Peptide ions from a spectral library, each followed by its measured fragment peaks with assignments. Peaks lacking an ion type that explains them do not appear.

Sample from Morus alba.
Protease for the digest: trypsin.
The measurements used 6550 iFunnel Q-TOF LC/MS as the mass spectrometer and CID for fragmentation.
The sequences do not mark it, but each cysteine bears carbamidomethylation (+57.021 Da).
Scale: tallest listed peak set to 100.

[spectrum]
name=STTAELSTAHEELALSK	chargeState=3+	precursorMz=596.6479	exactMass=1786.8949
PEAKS
60.0450:10 "a1"
74.0597:29 "y1++"
84.0434:10 "imm. E-H2O"
86.0953:26 "imm. L/I"
161.0917:39 "a2"
189.0861:55 "b2"
234.1437:24 "y2"
272.1212:21 "b3-H2O"
499.2647:11 "y9++"
590.6297:41 "parent-H2O+++"
593.3040:42 "y11++"
649.8593:32 "y12++"
705.8542:10 "y13-NH3++"
714.3845:13 "y13++"
749.8898:49 "y14++"
791.4130:20 "y15-H2O++"
791.8953:17 "y15-NH3++"
800.4182:100 "y15++"
Reliability: 0.90

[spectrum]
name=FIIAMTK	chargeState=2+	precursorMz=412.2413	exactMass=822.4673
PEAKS
86.0960:51 "imm. L/I"
120.0803:50 "imm. F"
129.1004:10 "y1-H2O"
230.1487:7 "y2-H2O"
233.1644:100 "a2"
248.1598:18 "y2"
261.1587:71 "b2"
361.1885:3 "y3-H2O"
379.1988:11 "y3"
403.7276:6 "parent-NH3++"
450.2356:15 "y4"
545.3083:5 "y5-H2O"
563.3201:98 "y5"
676.4073:17 "y6"
Reliability: 0.99

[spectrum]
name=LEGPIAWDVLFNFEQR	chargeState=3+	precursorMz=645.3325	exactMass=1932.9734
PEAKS
72.0802:48 "imm. V"
86.0960:99 "imm. L/I"
87.0560:7 "imm. N"
120.0799:100 "imm. F"
155.0806:11 "int(GP)"
159.0890:21 "imm. W"
185.1636:9 "int(VL-CO)"
213.1590:11 "int(VL)"
215.1003:10 "int(DV)"
215.1411:10 "a2"
233.1624:8 "int(LF-CO)"
243.1307:9 "b2"
261.1573:9 "int(LF)"
347.1680:10 "y5++"
412.1857:7 "y6-NH3++"
420.6964:10 "y6++"
432.2145:8 "y3"
477.2407:14 "y7++"
510.2956:15 "b5"
579.2936:17 "y4"
581.3271:10 "b6"
676.2927:9 "y5-NH3"
693.3253:23 "y5"
823.3743:9 "y6-NH3"
840.3969:36 "y6"
882.4255:15 "b8"
936.4666:8 "y7-NH3"
953.4787:22 "y7"
981.5126:16 "b9"
1094.5846:9 "b10"
1095.5927:10 "b10 M+1"
Reliability: 0.99

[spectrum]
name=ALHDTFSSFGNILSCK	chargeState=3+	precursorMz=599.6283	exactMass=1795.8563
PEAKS
74.0586:15 "y1++"
86.0952:100 "imm. L/I"
120.0803:98 "imm. F"
129.1021:22 "y1-H2O"
130.0860:25 "y1-NH3"
307.1417:23 "y2"
394.1716:64 "y3"
396.2046:23 "y7++"
432.2247:23 "int(FGNI)"
461.2276:17 "y8-NH3++"
469.7430:32 "y8++"
490.2417:15 "y4-NH3"
507.2555:52 "y4"
589.2698:17 "b11++"
645.8071:23 "b12++"
734.3803:16 "y6"
791.4094:73 "y7"
841.3960:31 "b8-H2O"
859.3966:20 "b8"
921.4519:16 "y8-NH3"
Reliability: 0.99